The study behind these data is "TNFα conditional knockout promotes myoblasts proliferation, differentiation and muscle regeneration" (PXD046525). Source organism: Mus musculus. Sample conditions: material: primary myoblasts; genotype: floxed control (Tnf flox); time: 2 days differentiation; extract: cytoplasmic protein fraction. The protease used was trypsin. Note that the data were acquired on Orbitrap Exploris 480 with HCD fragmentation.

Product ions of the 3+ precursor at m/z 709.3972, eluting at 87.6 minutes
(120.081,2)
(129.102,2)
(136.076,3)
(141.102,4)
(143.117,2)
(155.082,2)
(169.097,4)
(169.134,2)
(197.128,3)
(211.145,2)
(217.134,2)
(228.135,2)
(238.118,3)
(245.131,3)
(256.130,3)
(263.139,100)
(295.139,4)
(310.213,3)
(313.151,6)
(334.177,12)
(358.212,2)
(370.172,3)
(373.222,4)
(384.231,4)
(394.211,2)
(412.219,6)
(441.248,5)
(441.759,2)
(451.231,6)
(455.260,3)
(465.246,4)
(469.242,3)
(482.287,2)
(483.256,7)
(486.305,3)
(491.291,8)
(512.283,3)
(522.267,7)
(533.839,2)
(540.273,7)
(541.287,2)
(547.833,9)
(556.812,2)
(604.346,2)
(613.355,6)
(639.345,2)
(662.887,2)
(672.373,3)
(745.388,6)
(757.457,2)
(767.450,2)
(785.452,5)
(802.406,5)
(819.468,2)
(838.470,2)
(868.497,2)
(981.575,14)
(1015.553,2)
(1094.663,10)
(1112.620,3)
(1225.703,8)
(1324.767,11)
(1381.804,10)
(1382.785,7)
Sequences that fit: {"LPFKPTTPVIMVGPGTGVAPF": 0.99}
PTMs: none
Chemical formula: C102H160N22O25S
Theoretical neutral mass: 2125.1646 Da
Precursor error: +2.4 ppm
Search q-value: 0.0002
Protein match: NADPH--cytochrome P450 reductase (Por, P37040)
Position in protein: 520-540
Organism: Mus musculus
Peptide ends: one end was not made by the enzyme
Order not shown by the fragments: L1-P2, P5-T7, P14-V18, P20-F21
Labelled peaks: 120.08 F immonium; 141.10 int. AP-CO; 155.08 int. GP; 169.10 int. AP; 169.13 int. PV-CO; 197.13 int. PV; 211.15 b2+; 217.13 int. IM-CO; 228.14 int. GVA; 238.12 int. PGT-H2O; 245.13 int. IM; 256.13 int. PGT; 263.14 y2+; 310.21 int. PVI; 313.15 int. GPGT; 334.18 y3+; 358.21 b3+; 373.22 int. PFK; 384.23 b7-H2O++; 412.22 int. PGTGV; 441.76 b8++; 482.29 b9-H2O++; 483.26 int. PGTGVA; 486.31 b4+; 491.29 b9++; 547.83 b10++; 604.35 b11-H2O++; 613.36 b11++; 639.35 y19+++; 662.89 b12++; 672.37 int. PFKPTT; 745.39 y8+; 757.46 a7+; 767.45 b7-H2O+; 785.45 b7+; 802.41 y9+; 838.47 b17-H2O++; 981.58 b9+; 1094.66 b10+; 1225.70 b11+; 1324.77 b12+; 1381.80 b13+